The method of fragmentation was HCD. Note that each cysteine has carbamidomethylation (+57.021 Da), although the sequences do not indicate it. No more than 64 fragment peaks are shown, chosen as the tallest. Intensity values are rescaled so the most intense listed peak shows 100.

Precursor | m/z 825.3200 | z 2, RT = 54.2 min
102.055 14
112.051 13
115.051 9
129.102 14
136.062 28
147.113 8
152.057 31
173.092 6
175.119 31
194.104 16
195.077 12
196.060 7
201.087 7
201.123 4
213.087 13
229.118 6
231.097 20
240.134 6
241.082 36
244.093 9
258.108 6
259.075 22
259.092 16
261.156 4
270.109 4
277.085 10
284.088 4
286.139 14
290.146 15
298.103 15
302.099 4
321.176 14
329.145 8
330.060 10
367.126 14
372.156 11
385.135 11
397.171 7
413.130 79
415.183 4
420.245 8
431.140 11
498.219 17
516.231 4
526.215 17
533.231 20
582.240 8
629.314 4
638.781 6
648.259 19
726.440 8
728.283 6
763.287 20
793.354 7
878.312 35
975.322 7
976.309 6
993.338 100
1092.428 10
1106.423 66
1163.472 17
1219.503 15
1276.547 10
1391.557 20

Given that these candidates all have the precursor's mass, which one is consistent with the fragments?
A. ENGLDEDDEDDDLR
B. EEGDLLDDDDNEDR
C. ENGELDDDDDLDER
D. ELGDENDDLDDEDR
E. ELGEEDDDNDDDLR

The answer is B, EEGDLLDDDDNEDR. Matches among the b and y ions: 2 for A, 12 for B, 2 for C, 4 for D and 2 for E.

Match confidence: 99%
Assignments:
102.06: a1
175.12: y1
201.12: int. DL-CO
229.12: int. DL
231.10: a2
241.08: b2-H2O
244.09: int. NE
259.09: b2
284.09: int. EGD-H2O
286.14: int. GDL
290.15: y2
298.10: b3-H2O
302.10: int. EGD
413.13: b4-H2O
415.18: int. EGDL
431.14: b4
526.22: b5-H2O
533.23: y4
648.26: y5
763.29: y6
878.31: y7
975.32: y8-H2O
976.31: y8-NH3
993.34: y8
1106.42: y9
1219.50: y10
1391.56: y12